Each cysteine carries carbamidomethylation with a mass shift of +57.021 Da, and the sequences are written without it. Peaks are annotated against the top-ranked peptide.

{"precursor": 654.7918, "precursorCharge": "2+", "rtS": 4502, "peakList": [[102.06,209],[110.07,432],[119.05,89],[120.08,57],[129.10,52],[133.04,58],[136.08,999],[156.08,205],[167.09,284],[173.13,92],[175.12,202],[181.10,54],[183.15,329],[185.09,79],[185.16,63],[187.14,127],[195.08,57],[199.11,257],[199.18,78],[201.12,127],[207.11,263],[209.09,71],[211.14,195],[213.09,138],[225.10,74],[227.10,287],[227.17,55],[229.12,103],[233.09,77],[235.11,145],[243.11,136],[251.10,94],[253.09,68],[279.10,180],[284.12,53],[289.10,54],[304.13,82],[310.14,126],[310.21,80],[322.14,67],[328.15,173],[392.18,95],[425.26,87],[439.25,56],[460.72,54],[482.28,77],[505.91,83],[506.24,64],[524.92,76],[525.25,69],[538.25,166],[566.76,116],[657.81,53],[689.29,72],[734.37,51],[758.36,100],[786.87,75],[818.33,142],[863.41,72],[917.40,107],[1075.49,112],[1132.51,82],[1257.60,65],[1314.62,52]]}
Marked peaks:
- 156.08: y1
- 243.11: y2
- 689.29: y6
- 818.33: y7
- 917.40: y8
- 279.10: b2
- 392.18: b3
- 225.10: y2-H2O
- 251.10: a2
- 102.06: imm E
- 110.07: imm H
- 136.08: imm Y
Best candidate: YDIVESMDISH
Confidence: firm
Other possibilities: -
Modified residues: none | Formula: C56H85N13O21S | Theoretical neutral mass: 1307.5704 Da | Mass error: -1.0 ppm | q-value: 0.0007 | Protein's organism: Brugia malayi | Neutral mass: 1307.569 Da | Residues whose order the peaks leave open: Y1-D2, S6-I9

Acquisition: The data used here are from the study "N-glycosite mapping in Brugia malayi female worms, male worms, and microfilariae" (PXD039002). organism=Brugia malayi. Conditions of this sample: material: microfilariae; time: microfilariae; treatment: PNGase F deglycosylation in 18O water; extract: total tryptic peptides (no enrichment). The proteins had been digested by trypsin. Precursors were fragmented using HCD; instrument: Q Exactive.